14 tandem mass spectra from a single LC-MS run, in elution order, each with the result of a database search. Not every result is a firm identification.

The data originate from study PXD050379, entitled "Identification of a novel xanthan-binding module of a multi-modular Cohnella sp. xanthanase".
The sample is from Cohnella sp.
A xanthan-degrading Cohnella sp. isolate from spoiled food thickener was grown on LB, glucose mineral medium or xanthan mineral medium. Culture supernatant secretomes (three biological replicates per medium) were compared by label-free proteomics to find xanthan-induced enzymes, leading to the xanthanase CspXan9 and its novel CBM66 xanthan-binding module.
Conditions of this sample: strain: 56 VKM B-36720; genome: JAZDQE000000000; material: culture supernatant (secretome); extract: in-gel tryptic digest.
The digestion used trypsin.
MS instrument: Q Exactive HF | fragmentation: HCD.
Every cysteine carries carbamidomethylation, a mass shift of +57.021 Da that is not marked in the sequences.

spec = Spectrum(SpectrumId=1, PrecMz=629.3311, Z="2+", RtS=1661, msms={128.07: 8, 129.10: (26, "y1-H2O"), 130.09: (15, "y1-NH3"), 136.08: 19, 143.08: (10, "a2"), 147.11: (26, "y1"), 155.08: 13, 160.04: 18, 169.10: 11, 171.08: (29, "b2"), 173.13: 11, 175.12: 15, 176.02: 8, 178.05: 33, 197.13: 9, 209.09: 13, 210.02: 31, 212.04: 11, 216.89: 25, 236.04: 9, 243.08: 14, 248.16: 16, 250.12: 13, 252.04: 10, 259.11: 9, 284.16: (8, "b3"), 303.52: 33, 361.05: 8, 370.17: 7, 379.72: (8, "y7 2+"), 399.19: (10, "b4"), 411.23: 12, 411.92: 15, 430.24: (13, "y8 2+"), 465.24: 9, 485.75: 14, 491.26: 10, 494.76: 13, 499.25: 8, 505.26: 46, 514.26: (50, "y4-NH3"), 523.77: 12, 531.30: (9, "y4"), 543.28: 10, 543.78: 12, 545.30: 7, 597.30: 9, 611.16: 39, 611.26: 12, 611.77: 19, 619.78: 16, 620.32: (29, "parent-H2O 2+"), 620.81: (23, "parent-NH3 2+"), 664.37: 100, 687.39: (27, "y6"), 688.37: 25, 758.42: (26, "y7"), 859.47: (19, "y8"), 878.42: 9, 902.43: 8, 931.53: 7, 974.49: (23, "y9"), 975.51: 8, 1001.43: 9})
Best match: (+42.01)-GALDTAGVNNRK, medium
Neutral mass: 1256.648 Da

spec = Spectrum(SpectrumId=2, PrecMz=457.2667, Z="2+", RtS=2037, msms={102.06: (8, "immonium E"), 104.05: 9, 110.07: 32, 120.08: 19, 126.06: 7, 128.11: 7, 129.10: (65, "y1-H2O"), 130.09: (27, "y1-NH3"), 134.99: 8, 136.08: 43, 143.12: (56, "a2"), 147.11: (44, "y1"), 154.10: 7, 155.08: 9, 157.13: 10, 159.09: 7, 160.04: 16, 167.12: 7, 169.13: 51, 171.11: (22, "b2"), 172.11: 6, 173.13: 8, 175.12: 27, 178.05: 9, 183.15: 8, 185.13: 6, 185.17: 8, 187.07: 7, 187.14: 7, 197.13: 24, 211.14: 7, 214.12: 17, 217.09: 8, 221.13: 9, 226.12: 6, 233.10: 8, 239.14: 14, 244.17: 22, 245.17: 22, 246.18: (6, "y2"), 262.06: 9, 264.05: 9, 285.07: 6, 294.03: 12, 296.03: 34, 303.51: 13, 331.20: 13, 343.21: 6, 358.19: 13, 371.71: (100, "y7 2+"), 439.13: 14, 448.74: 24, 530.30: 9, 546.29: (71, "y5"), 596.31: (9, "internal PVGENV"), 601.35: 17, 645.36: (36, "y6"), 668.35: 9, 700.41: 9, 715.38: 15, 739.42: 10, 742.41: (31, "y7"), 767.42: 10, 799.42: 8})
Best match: GIPVGENVK picked at isotope +1, high
Molecular formula: C40H69N11O13 | Neutral mass: 912.519 Da (M+1 peak)

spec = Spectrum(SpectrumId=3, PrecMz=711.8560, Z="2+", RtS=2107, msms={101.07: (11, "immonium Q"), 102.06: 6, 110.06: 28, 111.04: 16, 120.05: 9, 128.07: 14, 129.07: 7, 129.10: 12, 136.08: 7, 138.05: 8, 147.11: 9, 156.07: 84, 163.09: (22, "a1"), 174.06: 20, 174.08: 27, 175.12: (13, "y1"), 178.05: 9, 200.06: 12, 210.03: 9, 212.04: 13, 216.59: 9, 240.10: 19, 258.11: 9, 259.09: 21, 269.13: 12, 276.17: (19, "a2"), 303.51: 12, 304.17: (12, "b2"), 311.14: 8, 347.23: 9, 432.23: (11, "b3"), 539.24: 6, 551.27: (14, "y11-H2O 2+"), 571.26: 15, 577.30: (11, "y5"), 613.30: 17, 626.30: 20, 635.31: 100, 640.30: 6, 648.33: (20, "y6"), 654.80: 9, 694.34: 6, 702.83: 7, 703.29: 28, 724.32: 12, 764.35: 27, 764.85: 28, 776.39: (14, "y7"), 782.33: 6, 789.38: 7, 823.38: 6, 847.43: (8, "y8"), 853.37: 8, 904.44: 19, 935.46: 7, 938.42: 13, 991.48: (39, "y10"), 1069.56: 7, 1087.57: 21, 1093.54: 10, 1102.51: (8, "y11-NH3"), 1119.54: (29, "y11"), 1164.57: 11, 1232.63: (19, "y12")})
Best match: W(+3.99)LQSGAQASDTVR, fairly high
Molecular formula: C59H95N19O22 | Neutral mass: 1421.697 Da

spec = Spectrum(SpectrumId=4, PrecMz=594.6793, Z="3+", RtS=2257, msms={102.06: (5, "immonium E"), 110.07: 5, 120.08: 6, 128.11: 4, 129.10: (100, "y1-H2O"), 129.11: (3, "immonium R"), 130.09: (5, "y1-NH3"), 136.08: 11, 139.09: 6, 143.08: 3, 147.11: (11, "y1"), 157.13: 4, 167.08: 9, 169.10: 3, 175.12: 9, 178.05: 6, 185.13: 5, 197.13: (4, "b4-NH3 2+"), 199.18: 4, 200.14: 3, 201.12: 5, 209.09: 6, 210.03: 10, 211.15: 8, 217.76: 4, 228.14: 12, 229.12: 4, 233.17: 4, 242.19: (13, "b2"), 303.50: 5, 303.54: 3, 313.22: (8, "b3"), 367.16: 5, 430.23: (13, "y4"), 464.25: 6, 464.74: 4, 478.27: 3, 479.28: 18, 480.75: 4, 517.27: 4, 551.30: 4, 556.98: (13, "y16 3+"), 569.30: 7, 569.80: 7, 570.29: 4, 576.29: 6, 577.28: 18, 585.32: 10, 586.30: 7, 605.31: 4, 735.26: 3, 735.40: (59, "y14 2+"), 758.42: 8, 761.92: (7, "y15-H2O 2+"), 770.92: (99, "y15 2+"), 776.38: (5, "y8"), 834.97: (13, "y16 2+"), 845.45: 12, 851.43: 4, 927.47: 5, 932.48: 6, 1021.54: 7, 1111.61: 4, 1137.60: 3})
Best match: IKAPVRVE(+14.02)VTGTSPGEK, very low / IKAPVR(+14.02)VEVTGTSPGEK, very low
Neutral mass: 1781.016 Da

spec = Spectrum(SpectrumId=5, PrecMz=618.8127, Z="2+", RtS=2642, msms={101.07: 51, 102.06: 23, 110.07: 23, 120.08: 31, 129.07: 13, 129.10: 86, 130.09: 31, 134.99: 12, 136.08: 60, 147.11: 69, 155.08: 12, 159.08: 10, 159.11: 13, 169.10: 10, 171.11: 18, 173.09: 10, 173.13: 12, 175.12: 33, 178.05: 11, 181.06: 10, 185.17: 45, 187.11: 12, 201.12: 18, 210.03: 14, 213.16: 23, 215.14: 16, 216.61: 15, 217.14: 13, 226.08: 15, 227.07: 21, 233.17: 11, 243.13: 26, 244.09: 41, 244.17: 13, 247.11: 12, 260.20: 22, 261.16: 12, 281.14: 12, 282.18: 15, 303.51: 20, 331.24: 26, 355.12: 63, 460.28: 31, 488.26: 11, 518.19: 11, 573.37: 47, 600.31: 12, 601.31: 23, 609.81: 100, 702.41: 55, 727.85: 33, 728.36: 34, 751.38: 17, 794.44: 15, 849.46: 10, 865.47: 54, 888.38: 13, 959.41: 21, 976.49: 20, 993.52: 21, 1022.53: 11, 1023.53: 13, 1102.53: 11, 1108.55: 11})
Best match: not identified
Neutral mass: 1235.611 Da

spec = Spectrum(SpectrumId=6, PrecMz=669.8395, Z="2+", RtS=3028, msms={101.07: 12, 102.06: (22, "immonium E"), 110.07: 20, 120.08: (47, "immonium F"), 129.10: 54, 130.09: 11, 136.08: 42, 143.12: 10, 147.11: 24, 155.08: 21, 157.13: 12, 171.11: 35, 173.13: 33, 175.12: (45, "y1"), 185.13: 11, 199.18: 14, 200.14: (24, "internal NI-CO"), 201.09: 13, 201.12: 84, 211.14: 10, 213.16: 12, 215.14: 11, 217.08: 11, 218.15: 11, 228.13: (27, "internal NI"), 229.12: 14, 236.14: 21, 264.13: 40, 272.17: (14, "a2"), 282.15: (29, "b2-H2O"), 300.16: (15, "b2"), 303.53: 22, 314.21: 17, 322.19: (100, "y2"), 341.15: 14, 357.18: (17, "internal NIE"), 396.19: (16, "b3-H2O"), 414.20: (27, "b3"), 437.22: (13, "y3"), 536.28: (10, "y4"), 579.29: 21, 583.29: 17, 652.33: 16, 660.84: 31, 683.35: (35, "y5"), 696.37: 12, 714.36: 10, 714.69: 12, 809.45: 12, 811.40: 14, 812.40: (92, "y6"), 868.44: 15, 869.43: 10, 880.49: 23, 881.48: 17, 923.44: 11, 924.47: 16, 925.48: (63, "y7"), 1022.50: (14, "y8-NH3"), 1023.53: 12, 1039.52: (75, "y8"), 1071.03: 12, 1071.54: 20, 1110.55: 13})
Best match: (+42.01)-EKNIEFVDFR, fairly high
Molecular formula: C61H91N15O19 | Neutral mass: 1337.664 Da

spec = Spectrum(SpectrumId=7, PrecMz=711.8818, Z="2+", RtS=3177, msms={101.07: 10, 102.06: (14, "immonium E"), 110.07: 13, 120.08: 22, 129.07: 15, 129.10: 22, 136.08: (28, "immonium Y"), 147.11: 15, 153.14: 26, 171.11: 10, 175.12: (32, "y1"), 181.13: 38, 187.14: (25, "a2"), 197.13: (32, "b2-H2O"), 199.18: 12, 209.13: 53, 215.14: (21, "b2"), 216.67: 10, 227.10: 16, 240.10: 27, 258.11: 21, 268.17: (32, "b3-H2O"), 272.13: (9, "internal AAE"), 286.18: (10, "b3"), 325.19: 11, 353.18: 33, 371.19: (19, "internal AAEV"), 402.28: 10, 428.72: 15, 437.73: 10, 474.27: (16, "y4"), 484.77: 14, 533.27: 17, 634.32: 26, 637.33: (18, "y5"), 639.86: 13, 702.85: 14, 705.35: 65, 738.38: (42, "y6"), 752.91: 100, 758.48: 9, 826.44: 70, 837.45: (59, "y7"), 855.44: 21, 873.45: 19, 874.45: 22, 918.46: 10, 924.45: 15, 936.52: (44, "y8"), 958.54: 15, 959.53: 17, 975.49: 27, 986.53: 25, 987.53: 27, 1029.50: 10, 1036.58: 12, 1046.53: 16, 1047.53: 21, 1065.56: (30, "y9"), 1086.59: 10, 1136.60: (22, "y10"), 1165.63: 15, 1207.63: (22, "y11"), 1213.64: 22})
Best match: LTAAEVVTYGIER picked at isotope +1, fairly high
Molecular formula: C63H104N16O21 | Neutral mass: 1421.749 Da (M+1 peak)

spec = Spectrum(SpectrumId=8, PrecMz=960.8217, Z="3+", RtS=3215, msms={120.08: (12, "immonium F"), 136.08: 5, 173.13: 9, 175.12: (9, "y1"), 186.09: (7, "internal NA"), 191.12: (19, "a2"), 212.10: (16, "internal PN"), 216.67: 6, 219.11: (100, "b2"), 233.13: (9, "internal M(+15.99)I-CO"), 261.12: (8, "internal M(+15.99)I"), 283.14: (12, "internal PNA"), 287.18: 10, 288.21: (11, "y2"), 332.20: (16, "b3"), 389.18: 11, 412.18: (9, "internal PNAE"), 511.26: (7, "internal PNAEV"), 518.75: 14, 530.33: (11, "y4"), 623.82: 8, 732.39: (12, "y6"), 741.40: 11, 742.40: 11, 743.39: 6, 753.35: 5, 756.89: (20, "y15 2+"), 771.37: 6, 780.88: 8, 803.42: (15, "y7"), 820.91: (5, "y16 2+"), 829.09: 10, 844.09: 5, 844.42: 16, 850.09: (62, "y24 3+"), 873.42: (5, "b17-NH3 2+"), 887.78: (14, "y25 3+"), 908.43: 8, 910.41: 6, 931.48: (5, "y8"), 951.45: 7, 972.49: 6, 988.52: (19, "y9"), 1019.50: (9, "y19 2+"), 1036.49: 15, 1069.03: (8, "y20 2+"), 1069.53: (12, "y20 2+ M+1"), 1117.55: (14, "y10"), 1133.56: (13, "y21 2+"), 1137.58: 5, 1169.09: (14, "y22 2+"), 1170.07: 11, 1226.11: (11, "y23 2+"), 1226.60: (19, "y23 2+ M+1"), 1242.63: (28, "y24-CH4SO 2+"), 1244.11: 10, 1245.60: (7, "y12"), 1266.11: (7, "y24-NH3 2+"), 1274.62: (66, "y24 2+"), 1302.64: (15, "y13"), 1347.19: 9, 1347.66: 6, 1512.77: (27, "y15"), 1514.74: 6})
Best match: FALPNAEVM(+15.99)IHQPLGGAEGQASDIEIR picked at isotope +1, fairly high / FALPNAEVMIH(+15.99)QPLGGAEGQASDIEIR picked at isotope +1, very low
Molecular formula: C125H199N35O41S | Neutral mass: 2879.443 Da (M+1 peak)

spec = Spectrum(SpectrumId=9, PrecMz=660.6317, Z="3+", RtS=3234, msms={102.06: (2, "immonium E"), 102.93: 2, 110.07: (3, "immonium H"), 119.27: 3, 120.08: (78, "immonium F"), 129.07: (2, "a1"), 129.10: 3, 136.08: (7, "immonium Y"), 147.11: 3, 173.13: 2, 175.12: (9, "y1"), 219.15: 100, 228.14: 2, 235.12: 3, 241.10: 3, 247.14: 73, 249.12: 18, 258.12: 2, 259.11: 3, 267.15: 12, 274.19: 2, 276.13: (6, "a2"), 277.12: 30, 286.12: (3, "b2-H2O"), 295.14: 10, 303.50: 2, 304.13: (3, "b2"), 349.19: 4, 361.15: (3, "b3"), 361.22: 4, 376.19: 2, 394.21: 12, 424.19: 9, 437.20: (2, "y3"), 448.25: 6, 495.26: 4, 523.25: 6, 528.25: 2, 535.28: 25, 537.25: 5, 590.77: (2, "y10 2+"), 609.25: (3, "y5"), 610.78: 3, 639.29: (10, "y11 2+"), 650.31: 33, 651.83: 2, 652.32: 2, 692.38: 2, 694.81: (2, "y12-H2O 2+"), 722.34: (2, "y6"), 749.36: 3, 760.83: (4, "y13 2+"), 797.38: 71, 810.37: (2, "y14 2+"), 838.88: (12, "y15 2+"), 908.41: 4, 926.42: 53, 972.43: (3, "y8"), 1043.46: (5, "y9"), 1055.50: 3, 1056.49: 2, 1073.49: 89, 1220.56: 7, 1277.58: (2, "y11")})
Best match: (+42.01)-NFGVNEPHASYLGDMMR, medium
Neutral mass: 1978.873 Da

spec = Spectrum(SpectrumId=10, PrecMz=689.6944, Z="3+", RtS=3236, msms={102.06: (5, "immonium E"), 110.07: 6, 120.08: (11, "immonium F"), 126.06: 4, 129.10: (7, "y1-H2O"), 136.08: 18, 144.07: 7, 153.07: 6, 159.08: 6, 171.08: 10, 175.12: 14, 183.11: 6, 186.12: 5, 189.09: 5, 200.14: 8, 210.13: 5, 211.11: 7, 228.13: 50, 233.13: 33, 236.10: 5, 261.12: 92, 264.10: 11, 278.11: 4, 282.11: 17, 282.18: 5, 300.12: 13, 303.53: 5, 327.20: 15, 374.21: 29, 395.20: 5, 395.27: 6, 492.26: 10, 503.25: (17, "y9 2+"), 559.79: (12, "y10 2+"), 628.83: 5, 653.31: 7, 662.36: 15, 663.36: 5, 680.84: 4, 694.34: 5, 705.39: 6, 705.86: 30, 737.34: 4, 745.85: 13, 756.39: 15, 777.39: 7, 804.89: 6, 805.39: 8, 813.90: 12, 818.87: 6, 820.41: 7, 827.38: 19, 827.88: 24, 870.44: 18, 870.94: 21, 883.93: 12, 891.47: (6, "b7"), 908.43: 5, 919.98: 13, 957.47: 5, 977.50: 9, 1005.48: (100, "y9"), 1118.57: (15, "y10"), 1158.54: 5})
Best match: TIMELRFGLADGEEKTQK picked at isotope +1, very low / QVVLEDGTTVPCRGIFFK picked at isotope +1, very low
Neutral mass: 2066.061 Da (M+1 peak)

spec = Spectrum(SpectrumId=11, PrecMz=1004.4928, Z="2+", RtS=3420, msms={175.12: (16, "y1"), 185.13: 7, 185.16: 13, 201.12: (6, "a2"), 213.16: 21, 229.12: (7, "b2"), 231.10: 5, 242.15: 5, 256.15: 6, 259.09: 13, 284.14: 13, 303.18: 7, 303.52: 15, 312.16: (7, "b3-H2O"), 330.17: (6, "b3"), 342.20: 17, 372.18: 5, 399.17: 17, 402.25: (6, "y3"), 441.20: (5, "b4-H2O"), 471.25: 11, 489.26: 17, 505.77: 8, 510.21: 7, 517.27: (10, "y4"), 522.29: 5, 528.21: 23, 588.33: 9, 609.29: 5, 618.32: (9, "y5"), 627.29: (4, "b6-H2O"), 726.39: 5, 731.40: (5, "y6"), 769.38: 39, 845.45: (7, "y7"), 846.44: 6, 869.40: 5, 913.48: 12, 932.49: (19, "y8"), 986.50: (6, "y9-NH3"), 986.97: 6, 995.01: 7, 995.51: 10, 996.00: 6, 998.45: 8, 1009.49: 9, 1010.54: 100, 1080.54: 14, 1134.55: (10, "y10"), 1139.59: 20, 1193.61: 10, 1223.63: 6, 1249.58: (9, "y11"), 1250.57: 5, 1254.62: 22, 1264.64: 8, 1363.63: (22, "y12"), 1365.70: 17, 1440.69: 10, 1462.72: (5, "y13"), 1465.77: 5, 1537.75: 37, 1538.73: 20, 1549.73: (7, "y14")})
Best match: DLTESVNN(+0.98)MASNLTDQVR, fairly high
Molecular formula: C80H134N24O34S | Neutral mass: 2006.971 Da

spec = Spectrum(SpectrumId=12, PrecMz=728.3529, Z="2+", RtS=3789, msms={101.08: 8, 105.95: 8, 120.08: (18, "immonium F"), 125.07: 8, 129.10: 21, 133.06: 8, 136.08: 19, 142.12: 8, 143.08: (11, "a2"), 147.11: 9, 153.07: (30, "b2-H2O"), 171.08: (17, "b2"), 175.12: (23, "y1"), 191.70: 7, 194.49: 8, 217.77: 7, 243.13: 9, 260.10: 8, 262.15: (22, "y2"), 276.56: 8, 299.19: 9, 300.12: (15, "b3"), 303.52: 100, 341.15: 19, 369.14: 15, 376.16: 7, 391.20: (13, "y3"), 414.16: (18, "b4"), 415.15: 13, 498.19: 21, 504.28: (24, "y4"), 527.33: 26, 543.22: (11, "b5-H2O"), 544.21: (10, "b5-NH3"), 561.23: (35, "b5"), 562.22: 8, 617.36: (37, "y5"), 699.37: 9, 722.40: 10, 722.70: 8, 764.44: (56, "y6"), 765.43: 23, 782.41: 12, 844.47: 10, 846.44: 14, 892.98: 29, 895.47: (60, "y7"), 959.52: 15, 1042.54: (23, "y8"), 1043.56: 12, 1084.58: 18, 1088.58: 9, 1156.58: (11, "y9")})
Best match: (+26.02)-SGENFMFLLESR, fairly high
Neutral mass: 1454.691 Da

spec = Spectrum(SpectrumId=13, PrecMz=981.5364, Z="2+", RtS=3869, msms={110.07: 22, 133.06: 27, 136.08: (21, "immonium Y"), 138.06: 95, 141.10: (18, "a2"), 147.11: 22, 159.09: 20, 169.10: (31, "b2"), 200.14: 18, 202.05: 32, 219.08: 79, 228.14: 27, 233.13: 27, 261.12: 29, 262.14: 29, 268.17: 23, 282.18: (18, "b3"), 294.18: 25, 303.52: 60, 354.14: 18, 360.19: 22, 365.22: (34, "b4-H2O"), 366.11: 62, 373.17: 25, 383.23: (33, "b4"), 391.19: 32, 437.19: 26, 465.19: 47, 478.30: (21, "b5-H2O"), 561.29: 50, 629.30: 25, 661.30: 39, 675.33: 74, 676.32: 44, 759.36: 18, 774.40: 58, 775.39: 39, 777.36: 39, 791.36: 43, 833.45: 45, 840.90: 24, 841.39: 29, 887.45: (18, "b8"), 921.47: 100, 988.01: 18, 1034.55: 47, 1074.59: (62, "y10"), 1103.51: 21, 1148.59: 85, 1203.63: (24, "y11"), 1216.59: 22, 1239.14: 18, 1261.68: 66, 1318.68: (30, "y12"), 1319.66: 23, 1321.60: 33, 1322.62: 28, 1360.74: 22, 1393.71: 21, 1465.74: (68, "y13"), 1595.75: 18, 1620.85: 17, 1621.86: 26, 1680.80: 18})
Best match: APLTIFDEPYLGLDAVAR picked at isotope +1, fairly high
Molecular formula: C91H141N21O27 | Neutral mass: 1961.058 Da (M+1 peak)

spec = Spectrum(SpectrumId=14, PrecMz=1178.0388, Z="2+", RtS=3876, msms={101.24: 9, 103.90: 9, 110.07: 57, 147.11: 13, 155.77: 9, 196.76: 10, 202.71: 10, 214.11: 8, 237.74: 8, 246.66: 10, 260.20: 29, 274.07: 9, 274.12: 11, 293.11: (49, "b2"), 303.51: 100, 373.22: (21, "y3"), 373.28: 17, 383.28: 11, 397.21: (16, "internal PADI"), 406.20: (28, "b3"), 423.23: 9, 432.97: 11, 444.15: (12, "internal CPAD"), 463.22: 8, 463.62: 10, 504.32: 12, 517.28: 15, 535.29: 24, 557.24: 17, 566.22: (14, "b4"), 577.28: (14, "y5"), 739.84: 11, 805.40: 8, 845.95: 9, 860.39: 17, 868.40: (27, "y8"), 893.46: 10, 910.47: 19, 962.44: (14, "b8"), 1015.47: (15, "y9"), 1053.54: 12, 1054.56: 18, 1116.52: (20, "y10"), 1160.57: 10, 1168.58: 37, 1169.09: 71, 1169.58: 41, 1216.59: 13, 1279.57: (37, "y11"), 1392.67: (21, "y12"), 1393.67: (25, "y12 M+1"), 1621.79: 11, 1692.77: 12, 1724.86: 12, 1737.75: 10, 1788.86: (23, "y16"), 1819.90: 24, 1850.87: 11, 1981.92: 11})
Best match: YEICPADIIYTFGAYGM(+15.99)PTR picked at isotope +1, fairly high
Molecular formula: C107H156N24O32S2 | Neutral mass: 2354.063 Da (M+1 peak)